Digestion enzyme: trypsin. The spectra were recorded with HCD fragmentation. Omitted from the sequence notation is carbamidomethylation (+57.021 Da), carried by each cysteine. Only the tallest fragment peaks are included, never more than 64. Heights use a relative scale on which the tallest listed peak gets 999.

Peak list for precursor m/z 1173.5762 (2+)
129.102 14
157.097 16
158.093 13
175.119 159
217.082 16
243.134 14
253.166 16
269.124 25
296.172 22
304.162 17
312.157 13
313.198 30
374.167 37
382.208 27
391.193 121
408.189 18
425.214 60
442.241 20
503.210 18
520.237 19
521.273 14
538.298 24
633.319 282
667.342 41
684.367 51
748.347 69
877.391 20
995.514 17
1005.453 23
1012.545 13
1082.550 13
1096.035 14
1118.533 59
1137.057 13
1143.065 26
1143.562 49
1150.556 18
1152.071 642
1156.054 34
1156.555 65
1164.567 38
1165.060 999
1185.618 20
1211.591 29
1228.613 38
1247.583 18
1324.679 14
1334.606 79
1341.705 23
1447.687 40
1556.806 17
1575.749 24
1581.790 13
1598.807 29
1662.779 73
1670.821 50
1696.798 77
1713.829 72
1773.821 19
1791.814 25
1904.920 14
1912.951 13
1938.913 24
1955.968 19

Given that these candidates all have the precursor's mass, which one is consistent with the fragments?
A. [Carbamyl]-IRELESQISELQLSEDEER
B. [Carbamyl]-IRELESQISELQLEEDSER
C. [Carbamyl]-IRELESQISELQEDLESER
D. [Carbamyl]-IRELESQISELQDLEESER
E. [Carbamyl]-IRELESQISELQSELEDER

(C)

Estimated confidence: 99%
Marked peaks: [(129.10, "a1"), (157.10, "b1"), (158.09, "y1-NH3"), (175.12, "y1"), (217.08, "ES internal"), (243.13, "EL internal"), (296.17, "b2-NH3"), (304.16, "y2"), (313.20, "b2"), (374.17, "y3-NH3"), (391.19, "y3"), (425.21, "b3-NH3"), (442.24, "b3"), (503.21, "y4-NH3"), (520.24, "y4"), (538.30, "b4-NH3"), (633.32, "y5"), (667.34, "b5-NH3"), (684.37, "b5"), (748.35, "y6"), (877.39, "y7"), (995.51, "b8-NH3"), (1005.45, "y8"), (1012.55, "b8"), (1082.55, "b9-NH3"), (1118.53, "y9"), (1164.57, "prec-H2O²⁺"), (1165.06, "prec-NH3²⁺"), (1211.59, "b10-NH3"), (1228.61, "b10"), (1247.58, "y10"), (1324.68, "b11-NH3"), (1334.61, "y11"), (1341.71, "b11"), (1447.69, "y12"), (1575.75, "y13"), (1598.81, "b13"), (1662.78, "y14"), (1696.80, "b14-NH3"), (1713.83, "b14"), (1773.82, "y15-H2O"), (1791.81, "y15"), (1904.92, "y16"), (1938.91, "b16-NH3"), (1955.97, "b16")]